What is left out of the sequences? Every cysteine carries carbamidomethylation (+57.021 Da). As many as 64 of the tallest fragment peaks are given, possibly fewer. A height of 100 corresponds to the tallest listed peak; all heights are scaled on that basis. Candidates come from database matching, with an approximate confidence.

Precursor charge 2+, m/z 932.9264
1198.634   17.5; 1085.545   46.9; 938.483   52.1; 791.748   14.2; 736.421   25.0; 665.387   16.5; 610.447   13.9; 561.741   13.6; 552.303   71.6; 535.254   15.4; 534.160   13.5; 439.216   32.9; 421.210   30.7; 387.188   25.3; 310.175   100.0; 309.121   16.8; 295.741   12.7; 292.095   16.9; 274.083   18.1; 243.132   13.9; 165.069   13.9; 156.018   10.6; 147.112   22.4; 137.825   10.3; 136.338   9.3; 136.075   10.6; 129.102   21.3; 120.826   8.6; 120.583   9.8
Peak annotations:
147.112 → y1 +K
310.175 → y2 +Y
439.216 → y3 +E
552.303 → y4 +L
665.387 → y5 +I
736.421 → y6 +A
938.483 → y8 +SD
1085.545 → y9 +F
1198.634 → y10 +L
292.095 → b3 +GSM[Oxidation]
129.102 → y1-H2O
421.210 → y3-H2O
274.083 → b3-H2O
243.132 → internal-LE
387.188 → internal-SDAI
136.075 → Y immonium
Candidate: GSM[Oxidation]CNTLFSDAILEYK
Estimated confidence: confident
PTMs: oxidation on M3; Chemical formula: C80H125N19O28S2; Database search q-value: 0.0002; Observed mass: 1863.838 Da

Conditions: Proteolysis was carried out with trypsin. The instrument was Orbitrap Fusion Lumos.